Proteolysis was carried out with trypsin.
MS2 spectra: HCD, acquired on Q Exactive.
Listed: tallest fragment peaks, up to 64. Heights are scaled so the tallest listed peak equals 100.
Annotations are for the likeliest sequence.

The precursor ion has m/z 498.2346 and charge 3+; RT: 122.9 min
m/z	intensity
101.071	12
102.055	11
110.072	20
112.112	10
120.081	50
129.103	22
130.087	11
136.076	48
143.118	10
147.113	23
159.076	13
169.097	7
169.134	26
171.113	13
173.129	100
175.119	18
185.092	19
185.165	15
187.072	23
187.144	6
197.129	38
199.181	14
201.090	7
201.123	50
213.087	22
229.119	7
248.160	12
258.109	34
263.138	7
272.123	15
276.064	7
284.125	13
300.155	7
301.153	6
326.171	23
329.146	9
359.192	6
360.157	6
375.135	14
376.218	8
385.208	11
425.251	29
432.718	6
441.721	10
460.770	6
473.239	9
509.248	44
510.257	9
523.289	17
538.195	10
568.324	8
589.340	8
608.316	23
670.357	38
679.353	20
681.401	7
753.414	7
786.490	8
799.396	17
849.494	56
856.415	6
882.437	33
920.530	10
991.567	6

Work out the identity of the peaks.
136.076 [Y immonium] | 175.119 [y1] | 276.064 [b2] | 375.135 [b3] | 509.248 [y4] | 538.195 [b4] | 608.316 [y5] | 679.353 [y6]

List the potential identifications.
DC(cam)VYYLAVGNYR (prob. 99%)

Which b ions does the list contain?
b2, b3 and b4.

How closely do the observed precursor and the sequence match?
m/z (calc) = 498.2345; error = +0.2 ppm.

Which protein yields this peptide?
Fission, mitochondrial 1 (FIS1, A0A8V0XEA4, Gallus gallus), residues 84 to 95.